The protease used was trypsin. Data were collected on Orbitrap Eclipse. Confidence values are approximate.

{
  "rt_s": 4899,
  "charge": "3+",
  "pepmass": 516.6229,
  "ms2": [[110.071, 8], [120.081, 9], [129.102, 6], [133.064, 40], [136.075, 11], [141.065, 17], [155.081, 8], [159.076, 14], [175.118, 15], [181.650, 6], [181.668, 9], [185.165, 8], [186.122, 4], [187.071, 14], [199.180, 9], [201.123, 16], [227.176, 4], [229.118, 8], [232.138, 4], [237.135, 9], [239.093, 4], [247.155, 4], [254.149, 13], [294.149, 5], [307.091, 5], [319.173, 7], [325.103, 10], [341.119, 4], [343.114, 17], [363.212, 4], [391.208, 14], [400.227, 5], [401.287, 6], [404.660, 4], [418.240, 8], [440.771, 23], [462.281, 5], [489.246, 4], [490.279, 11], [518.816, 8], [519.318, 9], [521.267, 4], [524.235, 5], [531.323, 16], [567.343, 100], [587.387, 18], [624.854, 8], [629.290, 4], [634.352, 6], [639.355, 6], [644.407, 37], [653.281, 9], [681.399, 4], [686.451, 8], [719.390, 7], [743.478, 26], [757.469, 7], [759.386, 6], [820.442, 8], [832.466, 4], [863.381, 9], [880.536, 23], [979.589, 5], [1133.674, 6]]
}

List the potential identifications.
ADLDPGVHVILVSGR, probability 0.99

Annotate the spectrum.
110.07 = Imm-H; 155.08 = PG internal; 159.08 = a2; 175.12 = y1; 187.07 = b2; 199.18 = IL-CO internal; 201.12 = DL-CO internal; 227.18 = IL internal; 229.12 = DL internal; 232.14 = y2; 237.14 = VH internal; 254.15 = PGV internal; 319.17 = y3; 391.21 = PGVH internal; 400.23 = y4-H2O; 418.24 = y4; 440.77 = y8++; 490.28 = PGVHV internal; 518.82 = y10++; 519.32 = y10++ isotope; 531.32 = y5; 567.34 = y11++; 624.85 = y12++; 644.41 = y6; 681.40 = y13++; 743.48 = y7; 880.54 = y8; 979.59 = y9; 1133.67 = y11